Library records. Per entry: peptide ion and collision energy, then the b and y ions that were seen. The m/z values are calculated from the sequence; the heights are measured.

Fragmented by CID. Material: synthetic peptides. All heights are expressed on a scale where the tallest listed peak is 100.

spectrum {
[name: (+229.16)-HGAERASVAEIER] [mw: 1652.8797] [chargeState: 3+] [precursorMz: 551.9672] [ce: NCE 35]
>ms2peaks
874.463   13 [y8]
803.426   9 [y7]
740.391   100 [b12 2+]
716.394   10 [y6]
675.870   31 [b11 2+]
644.336   21 [y12 2+]
624.330   15 [b4]
619.328   88 [b10 2+]
617.325   17 [y5]
615.826   4 [y11 2+]
554.807   3 [b9 2+]
546.288   4 [y4]
519.288   10 [b8 2+]
515.786   38 [y9 2+]
495.288   5 [b3]
469.754   8 [b7 2+]
424.251   4 [b2]
417.246   27 [y3]
390.719   17 [b5 2+]
367.229   6 [b1]
312.669   4 [b4 2+]
304.162   1 [y2]
248.147   3 [b3 2+]
175.119   14 [y1]
}

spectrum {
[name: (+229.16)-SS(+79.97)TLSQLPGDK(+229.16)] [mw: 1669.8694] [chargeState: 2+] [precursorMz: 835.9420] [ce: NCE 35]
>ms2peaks
1295.608   27 [b10]
1187.683   19 [y9]
1180.581   4 [b9]
1086.636   10 [y8]
1026.507   50 [b7]
973.552   27 [y7]
913.423   10 [b6]
886.520   9 [y6]
785.364   9 [b5]
758.461   32 [y5]
698.332   10 [b4]
677.844   2 [y10 2+]
645.377   100 [y4]
585.248   2 [b3]
548.324   3 [y3]
491.303   4 [y2]
487.279   8 [y7 2+]
484.201   5 [b2]
376.276   52 [y1]
317.202   4 [b1]
}

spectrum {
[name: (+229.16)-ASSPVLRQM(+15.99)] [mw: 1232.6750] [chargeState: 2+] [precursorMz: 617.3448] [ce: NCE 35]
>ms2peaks
940.578   10 [b7]
933.482   20 [y8]
846.450   10 [y7]
784.477   30 [b6]
759.418   20 [y6]
671.393   30 [b5]
563.297   20 [y4]
534.822   100 [b8 2+]
475.271   30 [b3]
470.793   50 [b7 2+]
388.239   10 [b2]
301.207   20 [b1]
}

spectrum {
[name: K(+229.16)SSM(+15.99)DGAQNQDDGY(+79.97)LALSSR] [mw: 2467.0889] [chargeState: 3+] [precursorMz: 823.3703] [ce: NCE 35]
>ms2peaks
1579.686   1 [b13]
1522.664   2 [b12]
1418.595   9 [y12]
1407.637   4 [b11]
1304.552   6 [y11]
1292.610   5 [b10]
1176.493   28 [y10]
1164.552   7 [b9]
1147.496   19 [b19 2+]
1103.980   44 [b18 2+]
1061.466   69 [y9]
1060.464   100 [b17 2+]
1055.923   9 [y19 2+]
1050.509   38 [b8]
1012.407   9 [y18 2+]
1003.922   52 [b16 2+]
968.403   52 [b15 2+]
946.439   38 [y8]
922.450   19 [b7]
911.861   29 [b14 2+]
895.373   26 [y16 2+]
889.418   16 [y7]
851.413   15 [b6]
837.860   17 [y15 2+]
809.349   39 [y14 2+]
794.392   77 [b5]
790.346   41 [b13 2+]
773.830   27 [y13 2+]
761.836   30 [b12 2+]
709.801   44 [y12 2+]
704.322   34 [b11 2+]
679.365   22 [b4]
652.780   71 [y11 2+]
646.388   61 [y6]
588.750   21 [y10 2+]
582.779   10 [b9 2+]
533.304   44 [y5]
532.329   6 [b3]
531.237   12 [y9 2+]
525.758   13 [b8 2+]
473.723   23 [y8 2+]
462.267   71 [y4]
461.729   4 [b7 2+]
445.297   9 [b2]
426.210   5 [b6 2+]
397.699   1 [b5 2+]
349.183   57 [y3]
262.151   22 [y2]
}

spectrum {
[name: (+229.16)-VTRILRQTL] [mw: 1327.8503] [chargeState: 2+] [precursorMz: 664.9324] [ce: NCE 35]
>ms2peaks
1000.626   4 [y8]
968.657   4 [b6]
899.578   1 [y7]
812.556   6 [b5]
743.477   12 [y6]
699.471   2 [b4]
630.393   6 [y5]
599.385   100 [b8 2+]
586.387   50 [b3]
548.861   6 [b7 2+]
517.309   5 [y4]
500.817   5 [y8 2+]
484.832   44 [b6 2+]
450.293   1 [y7 2+]
430.286   2 [b2]
406.781   2 [b5 2+]
361.208   1 [y3]
329.239   7 [b1]
}

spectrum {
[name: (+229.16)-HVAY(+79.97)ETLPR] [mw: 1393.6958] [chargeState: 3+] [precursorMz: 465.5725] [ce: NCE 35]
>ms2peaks
1010.455   1 [b6]
929.413   8 [y7]
909.407   3 [b5]
858.376   45 [y6]
780.364   6 [b4]
615.346   43 [y5]
562.273   2 [b7 2+]
537.335   36 [b3]
514.744   15 [y8 2+]
505.731   24 [b6 2+]
486.303   59 [y4]
466.298   1 [b2]
455.207   45 [b5 2+]
429.691   2 [y6 2+]
390.686   97 [b4 2+]
385.256   30 [y3]
367.229   100 [b1]
308.177   1 [y5 2+]
272.172   58 [y2]
269.171   29 [b3 2+]
233.652   21 [b2 2+]
184.118   2 [b1 2+]
175.119   9 [y1]
}